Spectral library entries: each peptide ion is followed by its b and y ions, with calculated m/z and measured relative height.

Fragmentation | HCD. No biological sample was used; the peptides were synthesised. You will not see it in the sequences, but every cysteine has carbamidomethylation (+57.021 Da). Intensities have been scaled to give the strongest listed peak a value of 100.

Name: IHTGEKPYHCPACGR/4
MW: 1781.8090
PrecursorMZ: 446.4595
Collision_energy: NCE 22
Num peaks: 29
175.1190 1 y1
232.1404 9 y2
251.1503 45 b2
280.6341 47 y5²⁺
333.6821 2 b6²⁺
352.1979 7 b3
355.1822 5 b9³⁺
360.6494 39 y6²⁺
373.1604 30 y9³⁺
392.1711 51 y3
408.5257 48 b10³⁺
429.1789 7 y7²⁺
440.8766 12 b11³⁺
463.2082 14 y4
464.5557 16 b12³⁺
477.8801 10 y12³⁺
510.7105 6 y8²⁺
511.5626 100 y13³⁺
532.2696 31 b9²⁺
538.2620 18 b5
557.2489 96 y14³⁺
559.2369 69 y9²⁺
560.2609 87 y5
612.2849 26 b10²⁺
666.3569 7 b6
696.3299 2 b12²⁺
716.3165 3 y12²⁺
720.2916 8 y6
766.8403 2 y13²⁺

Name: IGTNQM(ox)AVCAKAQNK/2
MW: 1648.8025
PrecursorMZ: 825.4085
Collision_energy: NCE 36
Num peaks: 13
147.1128 13 y1
171.1128 8 b2
261.1557 52 y2
272.1605 8 b3
386.2034 11 b4
389.2143 27 y3
460.2514 100 y4
588.3464 39 y5
659.3835 42 y6
819.4141 81 y7
918.4825 54 y8
989.5197 63 y9
1136.5551 12 y10

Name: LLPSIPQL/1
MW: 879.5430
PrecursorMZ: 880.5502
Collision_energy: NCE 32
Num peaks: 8
227.1754 9 b2
260.1605 7 y2
324.2282 2 b3
357.2133 100 y3
411.2602 14 b4
470.2973 3 y4
524.3442 2 b5
654.3821 12 y6

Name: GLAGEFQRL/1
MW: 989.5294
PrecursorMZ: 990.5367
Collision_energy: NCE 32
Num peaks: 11
171.1128 7 b2
242.1499 14 b3
288.2030 21 y2
299.1714 14 b4
416.2616 14 y3
428.2140 21 b5
563.3300 100 y4
575.2824 36 b6
703.3409 21 b7
820.4312 14 y7
859.4421 93 b8